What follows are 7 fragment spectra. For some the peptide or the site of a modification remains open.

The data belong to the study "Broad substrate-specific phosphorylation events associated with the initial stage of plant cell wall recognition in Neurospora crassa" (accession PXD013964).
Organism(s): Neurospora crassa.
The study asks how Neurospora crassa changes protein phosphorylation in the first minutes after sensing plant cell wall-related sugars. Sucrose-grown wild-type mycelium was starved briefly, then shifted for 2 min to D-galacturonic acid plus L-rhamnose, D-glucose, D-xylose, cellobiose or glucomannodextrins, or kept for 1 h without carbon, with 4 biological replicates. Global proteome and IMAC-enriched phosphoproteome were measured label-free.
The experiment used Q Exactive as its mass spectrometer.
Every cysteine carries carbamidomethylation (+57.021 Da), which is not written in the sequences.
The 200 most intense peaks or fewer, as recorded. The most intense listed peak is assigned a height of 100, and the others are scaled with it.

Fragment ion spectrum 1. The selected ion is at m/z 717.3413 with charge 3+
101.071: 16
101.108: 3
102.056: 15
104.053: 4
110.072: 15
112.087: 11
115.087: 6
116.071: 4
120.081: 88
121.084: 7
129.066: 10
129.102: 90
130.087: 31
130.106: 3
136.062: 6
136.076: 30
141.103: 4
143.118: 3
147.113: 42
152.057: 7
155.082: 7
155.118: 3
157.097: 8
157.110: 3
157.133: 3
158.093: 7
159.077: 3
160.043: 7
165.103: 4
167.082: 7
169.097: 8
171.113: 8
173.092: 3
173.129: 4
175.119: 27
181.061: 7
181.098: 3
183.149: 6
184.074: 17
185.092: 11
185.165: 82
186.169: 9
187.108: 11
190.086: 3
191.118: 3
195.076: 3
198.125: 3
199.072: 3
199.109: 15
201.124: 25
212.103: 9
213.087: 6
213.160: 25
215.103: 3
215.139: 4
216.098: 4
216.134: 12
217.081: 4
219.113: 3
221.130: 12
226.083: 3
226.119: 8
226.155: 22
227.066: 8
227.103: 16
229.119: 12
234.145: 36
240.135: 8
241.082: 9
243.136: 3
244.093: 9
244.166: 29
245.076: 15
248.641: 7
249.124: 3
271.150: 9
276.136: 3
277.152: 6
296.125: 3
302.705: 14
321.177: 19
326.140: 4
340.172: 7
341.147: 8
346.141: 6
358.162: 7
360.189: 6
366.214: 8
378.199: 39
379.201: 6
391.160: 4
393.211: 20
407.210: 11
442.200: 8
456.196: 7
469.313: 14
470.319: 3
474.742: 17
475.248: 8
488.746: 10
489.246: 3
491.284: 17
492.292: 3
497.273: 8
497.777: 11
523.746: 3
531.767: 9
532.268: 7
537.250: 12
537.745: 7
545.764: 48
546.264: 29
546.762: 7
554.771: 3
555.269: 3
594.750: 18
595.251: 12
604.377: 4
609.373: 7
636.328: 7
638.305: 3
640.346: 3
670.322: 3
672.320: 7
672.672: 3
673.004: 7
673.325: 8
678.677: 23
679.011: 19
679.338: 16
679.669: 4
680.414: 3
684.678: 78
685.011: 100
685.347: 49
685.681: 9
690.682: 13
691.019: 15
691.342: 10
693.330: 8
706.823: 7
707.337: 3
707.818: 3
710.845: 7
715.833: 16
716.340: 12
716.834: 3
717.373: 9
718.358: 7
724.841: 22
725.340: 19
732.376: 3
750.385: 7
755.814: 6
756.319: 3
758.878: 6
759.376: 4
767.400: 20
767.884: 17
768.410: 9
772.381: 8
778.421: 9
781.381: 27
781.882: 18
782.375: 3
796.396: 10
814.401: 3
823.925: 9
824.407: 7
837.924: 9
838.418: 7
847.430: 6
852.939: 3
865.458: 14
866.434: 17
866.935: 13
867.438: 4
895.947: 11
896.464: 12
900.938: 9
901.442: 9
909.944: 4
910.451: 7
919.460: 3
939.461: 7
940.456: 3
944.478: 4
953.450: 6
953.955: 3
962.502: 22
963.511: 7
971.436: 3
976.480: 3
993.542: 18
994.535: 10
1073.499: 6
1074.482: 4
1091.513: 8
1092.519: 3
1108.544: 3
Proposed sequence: RNS(ph)RGPYYNPSSSLLGSSK
Probability correct: 99%
Formula: C88H141N28O33P
Monoisotopic mass: 2148.9953 Da
Backbone bonds with an ion: 12 of 18
Peak identities: imm(K) at 101.11; imm(R-NH3) at 112.09; y(1)-H2O at 129.10; y(1)-NH3 at 130.09; y(1)-H2O 13C at 130.11; b(2)++ at 136.08; y(1) at 147.11; y(2)-H2O at 216.13; y(2) at 234.15; b(4)-H3PO4++ at 248.64; b(2) at 271.15; b(5)-H3PO4++ at 277.15; y(3) at 321.18; b(5)++ at 326.14; b(3)-H3PO4 at 340.17; y(4)-H2O at 360.19; y(4) at 378.20; y(4) 13C at 379.20; b(7)-H3PO4++ at 407.21; b(7)++ at 456.20; b(8)-H3PO4++ at 488.75; b(8)-H3PO4++ 13C at 489.25; y(5) at 491.28; y(5) 13C at 492.29; b(9)-H3PO4++ at 545.76; b(9)-H3PO4++ 13C at 546.26; b(9)-H3PO4++ 13C2 at 546.76; b(9)++ at 594.75; b(9)++ 13C at 595.25; y(6) at 604.38; precursor-H3PO4+++ at 684.68; precursor-H3PO4+++ 13C at 685.01; precursor-H3PO4+++ 13C2 at 685.35; precursor-H3PO4+++ 13C3 at 685.68; y(13)-NH3++ at 693.33; b(13)-H3PO4++ at 724.84; b(13)-H3PO4++ 13C at 725.34; y(14)++ at 750.39; y(8) at 778.42; b(14)-H3PO4++ at 781.38; b(14)-H3PO4++ 13C at 781.88; b(14)-H3PO4++ 13C2 at 782.38; b(15)-H3PO4++ at 837.92; b(15)-H3PO4++ 13C at 838.42; y(9) at 865.46; b(16)-H3PO4++ at 866.43; b(16)-H3PO4++ 13C at 866.94; b(16)-H3PO4++ 13C2 at 867.44; b(17)-H3PO4++ at 909.94; b(17)-H3PO4++ 13C at 910.45; b(18)-H3PO4++ at 953.45; b(18)-H3PO4++ 13C at 953.96; y(10) at 962.50; y(10) 13C at 963.51; b(8)-H3PO4 at 976.48

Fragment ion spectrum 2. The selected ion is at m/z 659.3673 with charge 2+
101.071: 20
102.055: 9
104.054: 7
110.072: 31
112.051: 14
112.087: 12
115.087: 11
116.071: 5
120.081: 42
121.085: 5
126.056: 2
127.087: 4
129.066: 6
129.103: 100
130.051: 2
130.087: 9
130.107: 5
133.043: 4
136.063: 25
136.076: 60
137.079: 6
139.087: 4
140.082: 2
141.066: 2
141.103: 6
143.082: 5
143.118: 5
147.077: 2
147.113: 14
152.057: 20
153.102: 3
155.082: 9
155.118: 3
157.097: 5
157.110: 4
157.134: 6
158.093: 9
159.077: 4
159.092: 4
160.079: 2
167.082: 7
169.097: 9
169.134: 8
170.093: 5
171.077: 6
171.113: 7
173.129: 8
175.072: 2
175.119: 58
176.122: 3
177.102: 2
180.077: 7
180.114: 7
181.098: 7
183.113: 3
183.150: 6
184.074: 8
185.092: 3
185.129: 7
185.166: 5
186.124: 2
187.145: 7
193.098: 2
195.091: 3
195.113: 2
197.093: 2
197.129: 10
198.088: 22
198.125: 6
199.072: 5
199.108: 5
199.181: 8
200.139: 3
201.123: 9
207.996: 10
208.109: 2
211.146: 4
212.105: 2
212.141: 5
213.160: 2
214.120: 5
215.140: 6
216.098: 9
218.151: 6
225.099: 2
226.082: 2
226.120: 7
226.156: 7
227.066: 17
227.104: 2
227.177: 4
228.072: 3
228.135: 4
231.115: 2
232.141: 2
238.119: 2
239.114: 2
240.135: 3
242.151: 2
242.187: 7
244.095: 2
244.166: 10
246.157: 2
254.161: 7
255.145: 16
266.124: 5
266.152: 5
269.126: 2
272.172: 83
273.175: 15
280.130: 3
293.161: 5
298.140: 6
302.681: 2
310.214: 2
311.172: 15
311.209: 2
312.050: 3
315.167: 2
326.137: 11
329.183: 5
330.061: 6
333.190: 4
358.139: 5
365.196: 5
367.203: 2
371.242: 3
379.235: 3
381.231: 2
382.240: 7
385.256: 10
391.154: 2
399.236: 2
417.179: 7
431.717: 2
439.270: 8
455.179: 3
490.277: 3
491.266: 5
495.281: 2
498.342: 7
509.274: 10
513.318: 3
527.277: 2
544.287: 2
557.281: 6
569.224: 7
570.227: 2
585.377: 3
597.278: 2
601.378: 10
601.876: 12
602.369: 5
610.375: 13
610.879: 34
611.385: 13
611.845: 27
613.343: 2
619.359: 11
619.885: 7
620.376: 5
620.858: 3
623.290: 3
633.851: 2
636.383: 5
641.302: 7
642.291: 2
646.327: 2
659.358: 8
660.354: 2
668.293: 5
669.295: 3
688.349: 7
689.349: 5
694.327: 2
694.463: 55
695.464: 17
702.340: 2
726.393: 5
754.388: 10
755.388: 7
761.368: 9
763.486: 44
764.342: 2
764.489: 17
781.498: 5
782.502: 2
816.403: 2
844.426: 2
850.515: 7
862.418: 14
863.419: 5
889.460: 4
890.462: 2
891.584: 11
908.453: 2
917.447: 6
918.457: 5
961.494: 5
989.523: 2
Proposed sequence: QSIKS(ph)PVLLPR
Probability correct: 99%
Formula: C56H101N16O18P
Monoisotopic mass: 1316.7217 Da
Backbone bonds with an ion: 7 of 10
Peak identities: a(1) at 101.07; imm(R-NH3) at 112.09; y(1)-H2O at 157.11; y(1)-NH3 at 158.09; y(1) at 175.12; y(1) 13C at 176.12; b(2)-H2O at 198.09; b(2)-NH3 at 199.07; b(2) at 216.10; y(2)-H2O at 254.16; y(2)-NH3 at 255.15; y(2) at 272.17; y(2) 13C at 273.18; int. PVL at 310.21; b(3)-H2O at 311.17; b(3) at 329.18; y(3) at 385.26; b(4)-H2O at 439.27; y(8)++ at 495.28; y(4) at 498.34; precursor-H3PO4++ at 610.38; y(6) at 694.46; y(6) 13C at 695.46; y(7)-H3PO4 at 763.49; y(7)-H3PO4 13C at 764.49; y(8)-H3PO4 at 891.58

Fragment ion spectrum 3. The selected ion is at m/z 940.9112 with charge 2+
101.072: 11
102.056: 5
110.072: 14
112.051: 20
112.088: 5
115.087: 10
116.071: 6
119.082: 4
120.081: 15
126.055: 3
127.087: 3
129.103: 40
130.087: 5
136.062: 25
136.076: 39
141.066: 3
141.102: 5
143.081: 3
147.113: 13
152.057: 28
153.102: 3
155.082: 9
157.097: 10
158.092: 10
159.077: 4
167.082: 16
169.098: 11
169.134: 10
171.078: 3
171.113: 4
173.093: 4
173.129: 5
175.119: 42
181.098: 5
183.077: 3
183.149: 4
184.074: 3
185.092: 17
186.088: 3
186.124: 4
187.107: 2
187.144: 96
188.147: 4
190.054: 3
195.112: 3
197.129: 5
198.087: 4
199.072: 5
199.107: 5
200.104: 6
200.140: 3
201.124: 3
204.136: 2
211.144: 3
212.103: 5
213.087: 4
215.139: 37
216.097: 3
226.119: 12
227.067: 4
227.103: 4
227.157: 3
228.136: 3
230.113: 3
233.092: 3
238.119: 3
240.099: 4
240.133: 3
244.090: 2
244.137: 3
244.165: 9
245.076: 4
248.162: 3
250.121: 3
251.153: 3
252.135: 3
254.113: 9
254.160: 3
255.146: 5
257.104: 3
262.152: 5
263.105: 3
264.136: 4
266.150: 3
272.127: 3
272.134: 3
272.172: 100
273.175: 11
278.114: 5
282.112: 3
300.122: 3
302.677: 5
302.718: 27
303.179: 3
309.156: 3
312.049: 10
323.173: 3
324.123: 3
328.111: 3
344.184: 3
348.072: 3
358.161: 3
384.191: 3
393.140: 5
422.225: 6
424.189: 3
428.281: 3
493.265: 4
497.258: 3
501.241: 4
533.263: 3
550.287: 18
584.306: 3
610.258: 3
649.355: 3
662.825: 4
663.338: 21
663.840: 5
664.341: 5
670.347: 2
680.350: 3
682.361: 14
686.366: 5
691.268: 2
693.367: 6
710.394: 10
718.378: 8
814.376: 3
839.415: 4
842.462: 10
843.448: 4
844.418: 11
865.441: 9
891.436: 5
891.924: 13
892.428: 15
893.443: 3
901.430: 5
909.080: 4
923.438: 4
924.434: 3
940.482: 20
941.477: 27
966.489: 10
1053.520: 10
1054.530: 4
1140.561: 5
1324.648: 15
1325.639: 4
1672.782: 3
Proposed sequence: TLEDPSSSTFS(ph)VGASSTK
Probability correct: 95%
Formula: C75H122N19O35P
Monoisotopic mass: 1879.8088 Da
Backbone bonds with an ion: 8 of 17
Peak identities: imm(E) at 102.06; imm(F) at 120.08; y(1)-H2O at 129.10; y(1)-NH3 at 130.09; y(1) at 147.11; a(2) at 187.14; a(2) 13C at 188.15; b(2)-H2O at 197.13; int. GAS-H2O at 198.09; b(2) at 215.14; int. GAS at 216.10; int. VGA at 228.14; y(2) at 248.16; int. PSS-H2O at 254.11; int. PSS at 272.13; int. DPS-H2O at 282.11; int. DPS at 300.12; b(3) at 344.18; int. LED at 358.16; y(4) at 422.23; y(5) at 493.27; y(6)-NH3 at 533.26; y(6) at 550.29; y(7) at 649.36; y(14)-H3PO4++ at 662.83; y(8)-H3PO4 at 718.38; y(9)-H3PO4 at 865.44; precursor-H3PO4++ at 891.92; precursor-H3PO4++ 13C at 892.43; y(10)-H3PO4 at 966.49; y(11)-H3PO4 at 1053.52; y(11)-H3PO4 13C at 1054.53; y(12)-H3PO4 at 1140.56; y(14)-H3PO4 at 1324.65; y(14)-H3PO4 13C at 1325.64

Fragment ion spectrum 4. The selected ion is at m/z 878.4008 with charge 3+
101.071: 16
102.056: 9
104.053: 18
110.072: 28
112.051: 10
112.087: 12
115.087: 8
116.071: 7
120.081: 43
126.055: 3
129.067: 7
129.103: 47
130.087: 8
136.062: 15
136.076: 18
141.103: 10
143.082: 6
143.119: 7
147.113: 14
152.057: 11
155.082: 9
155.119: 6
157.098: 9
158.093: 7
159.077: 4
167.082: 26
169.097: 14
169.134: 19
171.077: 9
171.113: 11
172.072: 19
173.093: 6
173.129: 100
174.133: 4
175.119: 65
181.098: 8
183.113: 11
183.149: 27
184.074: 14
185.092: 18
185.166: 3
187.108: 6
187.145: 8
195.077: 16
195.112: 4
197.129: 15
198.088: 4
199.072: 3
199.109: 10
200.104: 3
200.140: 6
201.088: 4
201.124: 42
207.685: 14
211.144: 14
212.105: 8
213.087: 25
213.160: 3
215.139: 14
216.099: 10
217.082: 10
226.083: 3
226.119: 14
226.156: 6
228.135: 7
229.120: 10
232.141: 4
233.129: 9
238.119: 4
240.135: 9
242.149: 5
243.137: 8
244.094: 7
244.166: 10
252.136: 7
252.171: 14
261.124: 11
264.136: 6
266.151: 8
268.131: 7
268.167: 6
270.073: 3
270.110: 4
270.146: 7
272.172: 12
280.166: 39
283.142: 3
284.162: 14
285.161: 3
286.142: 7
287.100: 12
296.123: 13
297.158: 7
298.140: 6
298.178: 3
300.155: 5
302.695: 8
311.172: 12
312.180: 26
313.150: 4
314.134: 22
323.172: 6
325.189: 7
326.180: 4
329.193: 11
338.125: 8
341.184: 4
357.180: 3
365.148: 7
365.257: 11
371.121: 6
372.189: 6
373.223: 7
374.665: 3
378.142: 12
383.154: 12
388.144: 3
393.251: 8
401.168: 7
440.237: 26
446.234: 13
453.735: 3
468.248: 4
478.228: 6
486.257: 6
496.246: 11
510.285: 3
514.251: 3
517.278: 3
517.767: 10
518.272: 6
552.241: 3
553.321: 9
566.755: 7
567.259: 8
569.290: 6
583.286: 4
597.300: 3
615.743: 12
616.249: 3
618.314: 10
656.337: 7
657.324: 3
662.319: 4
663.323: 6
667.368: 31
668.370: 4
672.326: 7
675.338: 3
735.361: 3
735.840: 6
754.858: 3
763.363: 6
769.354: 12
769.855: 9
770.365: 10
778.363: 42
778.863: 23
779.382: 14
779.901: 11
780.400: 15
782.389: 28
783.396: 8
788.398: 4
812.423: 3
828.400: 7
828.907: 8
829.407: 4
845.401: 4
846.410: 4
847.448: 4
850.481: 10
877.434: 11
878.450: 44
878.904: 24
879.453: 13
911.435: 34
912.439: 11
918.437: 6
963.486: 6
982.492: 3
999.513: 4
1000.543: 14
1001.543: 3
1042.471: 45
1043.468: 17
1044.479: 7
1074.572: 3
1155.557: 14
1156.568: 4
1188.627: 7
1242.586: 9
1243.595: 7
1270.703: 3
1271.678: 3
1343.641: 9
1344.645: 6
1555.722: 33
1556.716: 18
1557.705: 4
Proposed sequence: SLNGDTLS(ph)PIPDTSLMEDNIQHR
Probability correct: 85%
Other contenders: SLNGDT(ph)LSPIPDTSLMEDNIQHR - 10%
Formula: C106H174N31O43PS
Monoisotopic mass: 2632.1840 Da
Backbone bonds with an ion: 14 of 22
Peak identities (top candidate): imm(Q) at 101.07; imm(E) at 102.06; imm(M) at 104.05; imm(H) at 110.07; imm(R-NH3) at 112.09; y(1)-NH3 at 158.09; a(2) at 173.13; a(2) 13C at 174.13; y(1) at 175.12; b(2)-H2O at 183.11; b(2) at 201.12; int. LNG at 285.16; int. NGD at 287.10; int. PDT-H2O at 296.12; b(3)-H2O at 297.16; b(3)-NH3 at 298.14; y(2) at 312.18; int. PDT at 314.13; b(4) at 372.19; int. LS(ph)P at 378.14; int. NGDT at 388.14; int. PDTS at 401.17; y(3) at 440.24; int. PDTSL at 514.25; y(4) at 553.32; y(11)-H2O++ at 663.32; y(5) at 667.37; y(5) 13C at 668.37; y(11)++ at 672.33; y(13)-H2O++ at 769.35; y(13)-H2O++ 13C at 769.86; y(13)-H2O++ 13C2 at 770.37; y(13)++ at 778.36; y(13)++ 13C at 778.86; y(6) at 782.39; y(6) 13C at 783.40; y(7) at 911.44; y(7) 13C at 912.44; y(8) at 1042.47; y(8) 13C at 1043.47; y(8) 13C2 at 1044.48; y(9) at 1155.56; y(9) 13C at 1156.57; y(10) at 1242.59; y(10) 13C at 1243.60; y(11) at 1343.64; y(11) 13C at 1344.65; y(13) at 1555.72; y(13) 13C at 1556.72; y(13) 13C2 at 1557.71

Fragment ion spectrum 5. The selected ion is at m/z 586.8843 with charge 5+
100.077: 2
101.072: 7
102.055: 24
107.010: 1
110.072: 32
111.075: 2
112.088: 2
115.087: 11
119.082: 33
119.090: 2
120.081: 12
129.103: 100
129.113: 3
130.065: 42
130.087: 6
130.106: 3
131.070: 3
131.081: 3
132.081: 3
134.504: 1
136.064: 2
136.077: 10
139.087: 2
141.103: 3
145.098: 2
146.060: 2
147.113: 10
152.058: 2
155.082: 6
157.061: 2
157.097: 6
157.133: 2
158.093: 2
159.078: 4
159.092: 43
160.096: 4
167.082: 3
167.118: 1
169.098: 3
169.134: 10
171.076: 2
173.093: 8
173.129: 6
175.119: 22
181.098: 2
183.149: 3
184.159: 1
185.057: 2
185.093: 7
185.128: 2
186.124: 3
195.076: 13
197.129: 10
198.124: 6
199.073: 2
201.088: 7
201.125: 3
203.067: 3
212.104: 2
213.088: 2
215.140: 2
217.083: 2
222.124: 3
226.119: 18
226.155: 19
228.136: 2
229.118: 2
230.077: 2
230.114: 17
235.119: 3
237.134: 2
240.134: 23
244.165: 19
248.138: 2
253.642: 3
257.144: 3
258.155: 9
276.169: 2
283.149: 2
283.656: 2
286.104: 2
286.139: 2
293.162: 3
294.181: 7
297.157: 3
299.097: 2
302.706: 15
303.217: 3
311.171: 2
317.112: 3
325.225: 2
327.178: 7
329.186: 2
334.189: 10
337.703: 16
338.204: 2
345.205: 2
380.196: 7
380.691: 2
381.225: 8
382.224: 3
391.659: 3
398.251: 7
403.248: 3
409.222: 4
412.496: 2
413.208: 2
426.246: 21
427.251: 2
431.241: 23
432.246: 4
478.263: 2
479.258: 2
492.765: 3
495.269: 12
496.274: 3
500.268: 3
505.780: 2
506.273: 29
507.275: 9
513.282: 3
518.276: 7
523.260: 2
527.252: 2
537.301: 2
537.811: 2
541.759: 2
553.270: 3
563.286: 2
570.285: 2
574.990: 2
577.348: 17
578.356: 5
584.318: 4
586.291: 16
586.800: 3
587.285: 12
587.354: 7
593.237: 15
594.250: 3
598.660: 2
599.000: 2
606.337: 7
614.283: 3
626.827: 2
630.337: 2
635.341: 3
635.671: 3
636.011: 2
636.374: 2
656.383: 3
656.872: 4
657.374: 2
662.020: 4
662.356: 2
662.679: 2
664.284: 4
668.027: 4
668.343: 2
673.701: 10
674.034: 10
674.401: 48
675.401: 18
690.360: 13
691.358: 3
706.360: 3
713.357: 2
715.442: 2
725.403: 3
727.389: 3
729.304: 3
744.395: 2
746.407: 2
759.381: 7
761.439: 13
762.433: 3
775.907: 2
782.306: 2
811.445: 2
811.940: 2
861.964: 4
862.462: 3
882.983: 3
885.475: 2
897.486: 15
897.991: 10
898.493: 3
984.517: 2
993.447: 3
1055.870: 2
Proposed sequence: no confident match

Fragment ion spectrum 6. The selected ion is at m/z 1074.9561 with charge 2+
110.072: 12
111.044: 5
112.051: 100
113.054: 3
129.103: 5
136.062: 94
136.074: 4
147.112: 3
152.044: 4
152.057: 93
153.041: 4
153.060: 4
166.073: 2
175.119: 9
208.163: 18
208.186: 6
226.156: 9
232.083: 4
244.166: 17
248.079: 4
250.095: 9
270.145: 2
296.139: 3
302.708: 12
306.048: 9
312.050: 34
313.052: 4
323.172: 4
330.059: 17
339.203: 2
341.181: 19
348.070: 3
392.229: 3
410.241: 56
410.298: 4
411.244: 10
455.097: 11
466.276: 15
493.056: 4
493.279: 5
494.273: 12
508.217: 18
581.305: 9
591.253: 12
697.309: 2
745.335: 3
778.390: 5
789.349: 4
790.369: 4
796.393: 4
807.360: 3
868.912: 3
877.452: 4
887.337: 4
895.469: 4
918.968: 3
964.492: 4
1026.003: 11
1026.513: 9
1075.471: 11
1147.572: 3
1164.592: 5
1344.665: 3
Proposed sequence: VVTGHSNTVS(ph)VTPTT(ph)PS(ph)PK
Probability correct: 60%
Other contenders: VVTGHSNTVSVT(ph)PTT(ph)PS(ph)PK - 35%
Peak identities (top candidate): imm(H) at 110.07; y(1)-H2O at 129.10; y(1) at 147.11; y(2)-H2O at 226.16; y(2) at 244.17; int. TGH at 296.14; b(4)-H2O at 339.20; y(4)-H3PO4 at 410.24; y(4)-H3PO4 13C at 411.24; a(5) at 466.28; b(5) at 494.27; y(4) at 508.22; b(6) at 581.31; y(5)-H3PO4 at 591.25; b(8)-H2O at 778.39; y(7)-H3PO4 at 789.35; b(8) at 796.39; b(9)-H2O at 877.45; y(7) at 887.34; b(9) at 895.47; b(10)-H3PO4 at 964.49; b(12)-H3PO4 at 1164.59

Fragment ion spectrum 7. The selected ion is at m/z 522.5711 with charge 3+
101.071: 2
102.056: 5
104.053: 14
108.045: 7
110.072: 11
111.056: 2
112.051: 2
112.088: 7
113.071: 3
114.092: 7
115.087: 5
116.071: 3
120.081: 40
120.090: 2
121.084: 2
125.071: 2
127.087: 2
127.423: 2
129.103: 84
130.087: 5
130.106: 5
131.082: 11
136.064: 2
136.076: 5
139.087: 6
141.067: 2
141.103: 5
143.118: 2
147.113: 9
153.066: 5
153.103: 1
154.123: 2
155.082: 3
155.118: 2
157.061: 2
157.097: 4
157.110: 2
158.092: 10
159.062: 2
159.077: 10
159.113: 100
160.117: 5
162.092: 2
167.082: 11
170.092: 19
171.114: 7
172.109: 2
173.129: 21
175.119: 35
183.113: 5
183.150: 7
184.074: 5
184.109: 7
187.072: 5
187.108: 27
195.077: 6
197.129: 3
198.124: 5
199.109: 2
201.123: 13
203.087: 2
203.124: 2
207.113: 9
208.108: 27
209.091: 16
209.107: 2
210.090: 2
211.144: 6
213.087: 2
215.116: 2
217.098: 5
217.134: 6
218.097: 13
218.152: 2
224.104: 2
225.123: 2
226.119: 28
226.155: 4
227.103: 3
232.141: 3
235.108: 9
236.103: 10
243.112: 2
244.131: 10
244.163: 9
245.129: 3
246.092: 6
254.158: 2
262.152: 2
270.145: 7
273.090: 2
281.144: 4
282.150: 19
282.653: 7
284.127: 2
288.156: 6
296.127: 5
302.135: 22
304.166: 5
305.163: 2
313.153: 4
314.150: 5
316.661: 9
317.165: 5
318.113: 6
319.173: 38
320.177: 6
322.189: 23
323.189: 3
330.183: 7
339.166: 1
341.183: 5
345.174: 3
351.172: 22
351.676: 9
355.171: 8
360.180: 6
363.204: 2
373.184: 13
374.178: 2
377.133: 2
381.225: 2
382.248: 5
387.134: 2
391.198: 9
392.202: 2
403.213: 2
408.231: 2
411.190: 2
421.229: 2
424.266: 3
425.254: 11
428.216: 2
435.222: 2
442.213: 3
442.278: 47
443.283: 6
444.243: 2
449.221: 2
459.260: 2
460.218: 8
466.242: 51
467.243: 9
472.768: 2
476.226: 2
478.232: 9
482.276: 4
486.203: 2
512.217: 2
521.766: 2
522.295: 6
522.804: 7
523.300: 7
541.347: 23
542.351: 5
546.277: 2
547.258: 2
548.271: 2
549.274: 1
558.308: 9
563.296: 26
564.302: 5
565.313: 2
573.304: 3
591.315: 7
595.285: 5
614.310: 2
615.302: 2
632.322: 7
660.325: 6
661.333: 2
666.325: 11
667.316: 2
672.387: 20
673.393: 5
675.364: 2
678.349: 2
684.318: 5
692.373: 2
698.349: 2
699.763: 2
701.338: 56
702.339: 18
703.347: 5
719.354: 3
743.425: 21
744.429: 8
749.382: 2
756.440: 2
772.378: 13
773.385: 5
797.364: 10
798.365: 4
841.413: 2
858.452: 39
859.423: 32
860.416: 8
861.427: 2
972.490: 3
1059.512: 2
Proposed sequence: DKFSLSASS(ph)PFGSR
Probability correct: 85%
Other contenders: DKFSLSAS(ph)SPFGSR - 10%
Formula: C65H101N18O25P
Monoisotopic mass: 1564.6923 Da
Backbone bonds with an ion: 11 of 13
Peak identities (top candidate): imm(R-NH3) at 112.09; imm(F) at 120.08; imm(F) 13C at 121.08; y(1)-H2O at 157.11; y(1)-NH3 at 158.09; y(1) at 175.12; b(2)-H2O at 226.12; b(2)-NH3 at 227.10; b(2) at 244.13; y(2) at 262.15; int. SLS-H2O at 270.15; y(5)++ at 282.15; y(5)++ 13C at 282.65; int. SLS at 288.16; y(6)-H3PO4++ at 316.66; y(6)-H3PO4++ 13C at 317.17; y(3) at 319.17; y(3) 13C at 320.18; y(7)-H3PO4++ at 360.18; a(3) at 363.20; b(3)-H2O at 373.18; b(3) at 391.20; b(3) 13C at 392.20; int. FSLS at 435.22; b(4)-H2O at 460.22; y(4) at 466.24; y(4) 13C at 467.24; b(4) at 478.23; y(5) at 563.30; y(5) 13C at 564.30; y(5) 13C2 at 565.31; b(5)-H2O at 573.30; b(5) at 591.32; y(6)-H3PO4 at 632.32; b(6) at 678.35; y(7)-H3PO4 at 719.35; b(7) at 749.38